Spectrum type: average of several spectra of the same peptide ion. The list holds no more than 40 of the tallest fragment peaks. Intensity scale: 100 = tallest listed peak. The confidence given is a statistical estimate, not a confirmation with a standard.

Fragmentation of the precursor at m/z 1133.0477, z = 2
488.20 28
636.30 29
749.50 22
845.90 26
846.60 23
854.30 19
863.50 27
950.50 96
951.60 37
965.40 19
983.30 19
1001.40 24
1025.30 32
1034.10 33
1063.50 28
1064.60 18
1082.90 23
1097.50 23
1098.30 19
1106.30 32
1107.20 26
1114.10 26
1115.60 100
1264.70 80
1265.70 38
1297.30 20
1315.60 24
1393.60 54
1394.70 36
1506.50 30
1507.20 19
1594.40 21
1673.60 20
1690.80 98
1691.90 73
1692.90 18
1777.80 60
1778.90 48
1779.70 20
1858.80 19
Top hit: TPSSDSPSLENSLSNLNDLFK
Certainty: 0.99
Other contenders: nothing close
Chemical formula: C96H153N25O38
Calculated mass: 2264.0808 Da
Intensity explained: 78%
Residues the ladder does not order: S3-D5, P7-L9, N17-D18, L19-K21
Ion assignments: b5 (488.20); y5 (636.30); y6 (749.50); y15++ (845.90); b9-H2O (854.30); y7 (863.50); y8 (950.50); y8 13C (951.60); b10-H2O (983.30); b10 (1001.40); y19++ (1034.10); y9 (1063.50); y9 13C (1064.60); y20++ (1082.90); b11-H2O (1097.50); b11-H2O 13C (1098.30); b11 (1115.60); y11 (1264.70); y11 13C (1265.70); b13 (1315.60); y12 (1393.60); y12 13C (1394.70); y15 (1690.80); y15 13C (1691.90); y16 (1777.80); y16 13C (1778.90); b18 (1858.80)

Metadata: Source species: Schizosaccharomyces pombe. Ion dissociation was performed by CID. Expect fragment mass errors of up to 0.5 m/z.